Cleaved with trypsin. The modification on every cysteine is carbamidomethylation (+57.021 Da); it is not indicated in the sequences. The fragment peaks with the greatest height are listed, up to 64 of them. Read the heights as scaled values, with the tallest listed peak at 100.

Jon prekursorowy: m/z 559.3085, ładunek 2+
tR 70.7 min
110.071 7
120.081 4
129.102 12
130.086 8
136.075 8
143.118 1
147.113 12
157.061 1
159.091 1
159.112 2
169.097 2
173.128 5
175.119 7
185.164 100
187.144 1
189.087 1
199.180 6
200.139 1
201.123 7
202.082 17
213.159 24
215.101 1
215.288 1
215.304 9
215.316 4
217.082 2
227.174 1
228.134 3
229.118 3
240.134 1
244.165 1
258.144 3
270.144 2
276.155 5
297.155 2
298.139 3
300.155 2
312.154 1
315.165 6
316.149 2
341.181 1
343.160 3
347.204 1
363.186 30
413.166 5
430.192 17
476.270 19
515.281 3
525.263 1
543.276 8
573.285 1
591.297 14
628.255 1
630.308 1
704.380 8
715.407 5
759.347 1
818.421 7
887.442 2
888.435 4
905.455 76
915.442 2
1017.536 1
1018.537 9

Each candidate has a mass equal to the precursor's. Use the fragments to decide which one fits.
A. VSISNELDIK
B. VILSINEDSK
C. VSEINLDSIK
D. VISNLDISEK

Option D. Number of matched b and y ions: 4 for A, 4 for B, 4 for C and 10 for D.

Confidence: 99%
Assignments:
y1-H2O: 129.102
y1-NH3: 130.086
y1: 147.113
int. IS-CO: 173.128
a2: 185.164
int. SE-CO: 189.087
int. NL-CO: 200.139
int. IS: 201.123
int. SN: 202.082
b2: 213.159
int. SE: 217.082
int. NL: 228.134
int. LD: 229.118
y2-H2O: 258.144
y2: 276.155
int. ISN-H2O: 297.155
int. DIS-H2O: 298.139
int. ISN: 315.165
int. DIS: 316.149
int. NLD: 343.160
y3: 363.186
int. SNLD: 430.192
y4: 476.270
y5-H2O: 573.285
y5: 591.297
y6: 704.380
y7: 818.421
y8-H2O: 887.442
y8-NH3: 888.435
y8: 905.455
y9: 1018.537